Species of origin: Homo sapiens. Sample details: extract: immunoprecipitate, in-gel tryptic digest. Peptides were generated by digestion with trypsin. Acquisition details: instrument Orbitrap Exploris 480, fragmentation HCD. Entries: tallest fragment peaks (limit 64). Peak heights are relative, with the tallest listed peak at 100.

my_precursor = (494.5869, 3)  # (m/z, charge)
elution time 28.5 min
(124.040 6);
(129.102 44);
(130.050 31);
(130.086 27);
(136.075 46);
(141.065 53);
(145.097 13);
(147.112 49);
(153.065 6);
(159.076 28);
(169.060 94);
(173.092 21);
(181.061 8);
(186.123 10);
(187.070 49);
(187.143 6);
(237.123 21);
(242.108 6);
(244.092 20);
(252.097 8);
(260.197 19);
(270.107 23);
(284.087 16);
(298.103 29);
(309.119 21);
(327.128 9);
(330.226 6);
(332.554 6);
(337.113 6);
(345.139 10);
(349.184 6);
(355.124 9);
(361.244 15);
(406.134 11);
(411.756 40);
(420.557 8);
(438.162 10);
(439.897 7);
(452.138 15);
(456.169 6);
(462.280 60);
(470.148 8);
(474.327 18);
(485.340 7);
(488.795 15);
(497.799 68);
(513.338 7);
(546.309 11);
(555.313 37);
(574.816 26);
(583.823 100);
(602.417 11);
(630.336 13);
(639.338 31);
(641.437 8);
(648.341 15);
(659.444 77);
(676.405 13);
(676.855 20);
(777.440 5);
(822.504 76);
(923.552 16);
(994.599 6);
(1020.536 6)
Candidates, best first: {"EGEGDATYGKLTLK": "secure, 99%"}
PTMs: none | Mass error: -1.4 ppm | Explained intensity: 77% | Cleavages seen: 13 of 13 | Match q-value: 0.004 | Source protein: Green fluorescent protein (GFP, P42212) | Position in protein: 32-45 | Taxon: Aequorea victoria | Residues the ladder does not order: none
Annotated peaks: 129.102 = y1-18, 130.086 = y1-17, 136.075 = Imm-Y, 145.097 = internal-AT-28, 147.112 = y1, 159.076 = a2, 169.060 = b2-18, 173.092 = internal-AT, 186.123 = internal-GK, 187.070 = b2, 244.092 = internal-GEG, 260.197 = y2, 298.103 = b3-18, 330.226 = y6^2+, 345.139 = internal-GDAT, 349.184 = internal-YGK, 355.124 = b4-18, 361.244 = y3, 411.756 = y7^2+, 462.280 = y8^2+, 470.148 = b5-18, 474.327 = y4, 488.795 = y9-18^2+, 497.799 = y9^2+, 546.309 = y10-18^2+, 555.313 = y10^2+, 574.816 = y11-18^2+, 583.823 = y11^2+, 602.417 = y5, 639.338 = y12-18^2+, 641.437 = y6-18, 648.341 = y12^2+, 659.444 = y6, 676.855 = y13^2+, 822.504 = y7, 923.552 = y8, 994.599 = y9